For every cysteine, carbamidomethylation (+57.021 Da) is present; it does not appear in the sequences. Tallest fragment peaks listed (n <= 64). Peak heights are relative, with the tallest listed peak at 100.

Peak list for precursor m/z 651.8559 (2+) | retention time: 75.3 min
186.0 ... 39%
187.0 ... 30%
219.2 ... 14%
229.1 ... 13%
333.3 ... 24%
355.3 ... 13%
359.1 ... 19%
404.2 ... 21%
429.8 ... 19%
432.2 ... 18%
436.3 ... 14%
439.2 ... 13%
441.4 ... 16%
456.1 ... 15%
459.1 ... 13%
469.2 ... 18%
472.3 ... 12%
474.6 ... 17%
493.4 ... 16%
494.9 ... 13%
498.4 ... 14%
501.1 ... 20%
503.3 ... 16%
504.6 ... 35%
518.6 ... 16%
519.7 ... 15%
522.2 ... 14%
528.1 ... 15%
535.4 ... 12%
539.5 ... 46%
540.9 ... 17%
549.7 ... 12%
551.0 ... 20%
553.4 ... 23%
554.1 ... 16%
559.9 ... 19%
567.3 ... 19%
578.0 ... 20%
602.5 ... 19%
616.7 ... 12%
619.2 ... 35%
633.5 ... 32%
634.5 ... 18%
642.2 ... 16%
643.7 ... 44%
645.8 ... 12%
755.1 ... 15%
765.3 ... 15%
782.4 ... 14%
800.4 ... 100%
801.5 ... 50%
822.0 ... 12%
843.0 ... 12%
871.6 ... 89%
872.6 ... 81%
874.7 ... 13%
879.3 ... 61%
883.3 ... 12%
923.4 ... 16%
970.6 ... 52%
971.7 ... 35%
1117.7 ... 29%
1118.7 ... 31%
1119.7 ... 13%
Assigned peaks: [(186.0, "b2"), (333.3, "b3"), (404.2, "a4"), (432.2, "b4"), (436.3, "y8 2+"), (501.1, "y4"), (503.3, "b5"), (643.7, "prec-NH3 2+"), (800.4, "y7"), (801.5, "y7 M+1"), (871.6, "y8"), (970.6, "y9"), (971.7, "y9 M+1"), (1117.7, "y10")]
Assignment: GQFVAPSDIQLK
Certainty: confident
Other candidates: none in contention
PTMs: none | Chemical formula: C59H95N15O18 | Theoretical neutral mass: 1301.6980 Da | Intensity explained: 36% | Bond coverage: 5 of 11 | Source protein: Zinc finger MYM-type protein 2 (ZMYM2, Q9UBW7) | Taxon: Homo sapiens | Measured neutral mass: 1301.697 Da | Order not fixed by the main ion series: G1-Q2, P6-D8, I9-K12

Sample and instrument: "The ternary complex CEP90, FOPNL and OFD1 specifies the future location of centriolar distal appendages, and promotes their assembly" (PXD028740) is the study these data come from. Sample source (organism): Homo sapiens. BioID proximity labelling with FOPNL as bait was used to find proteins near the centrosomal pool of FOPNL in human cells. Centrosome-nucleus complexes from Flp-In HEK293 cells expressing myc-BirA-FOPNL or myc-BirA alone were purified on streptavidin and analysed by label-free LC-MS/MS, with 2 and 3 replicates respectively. Protease for the digest: trypsin. Acquisition: CID on Orbitrap Fusion. MS2 resolution: low (0.5 m/z tolerance).